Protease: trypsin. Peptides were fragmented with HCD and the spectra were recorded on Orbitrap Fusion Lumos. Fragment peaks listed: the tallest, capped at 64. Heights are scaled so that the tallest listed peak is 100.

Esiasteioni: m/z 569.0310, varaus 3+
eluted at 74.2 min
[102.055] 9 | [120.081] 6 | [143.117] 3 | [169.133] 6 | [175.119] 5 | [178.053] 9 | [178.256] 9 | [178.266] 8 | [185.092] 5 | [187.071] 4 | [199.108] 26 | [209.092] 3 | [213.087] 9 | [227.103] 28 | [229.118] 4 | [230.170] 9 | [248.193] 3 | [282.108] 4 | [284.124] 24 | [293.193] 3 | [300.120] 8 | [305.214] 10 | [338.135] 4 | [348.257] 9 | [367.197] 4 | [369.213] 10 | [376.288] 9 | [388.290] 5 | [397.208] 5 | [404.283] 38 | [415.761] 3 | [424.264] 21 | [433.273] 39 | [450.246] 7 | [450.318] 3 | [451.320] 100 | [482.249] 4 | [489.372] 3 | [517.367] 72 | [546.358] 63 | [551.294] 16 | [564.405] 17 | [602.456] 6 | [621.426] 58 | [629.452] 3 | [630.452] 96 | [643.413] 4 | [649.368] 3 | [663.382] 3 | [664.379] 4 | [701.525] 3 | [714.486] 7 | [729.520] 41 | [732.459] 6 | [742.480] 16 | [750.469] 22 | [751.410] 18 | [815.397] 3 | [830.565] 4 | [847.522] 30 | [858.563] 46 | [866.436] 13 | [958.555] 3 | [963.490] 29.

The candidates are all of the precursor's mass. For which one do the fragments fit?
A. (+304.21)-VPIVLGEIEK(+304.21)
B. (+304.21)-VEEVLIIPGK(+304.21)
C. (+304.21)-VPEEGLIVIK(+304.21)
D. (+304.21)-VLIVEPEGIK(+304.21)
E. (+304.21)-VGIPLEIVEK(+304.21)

Choice D ((+304.21)-VLIVEPEGIK(+304.21)). Compare the matched b and y ions: 2 for A, 2 for B, 3 for C, 11 for D and 2 for E.

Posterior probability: 0.99
Peaks accounted for: E immonium (102.055); int(EG) (187.071); int(EP-CO) (199.108); int(EP-H2O) (209.092); int(EP) (227.103); int(VE) (229.118); int(PEG) (284.124); cleaved tag (305.214); a1 (376.288); int(PEGI) (397.208); b1 (404.283); y5^2+ (424.264); y1 (451.320); a2 (489.372); b2 (517.367); y2 (564.405); a3 (602.456); y3 (621.426); b3 (630.452); a4 (701.525); b4 (729.520); y4-H2O (732.459); y4 (750.469); a5 (830.565); y5 (847.522); b5 (858.563); y6-H2O (958.555)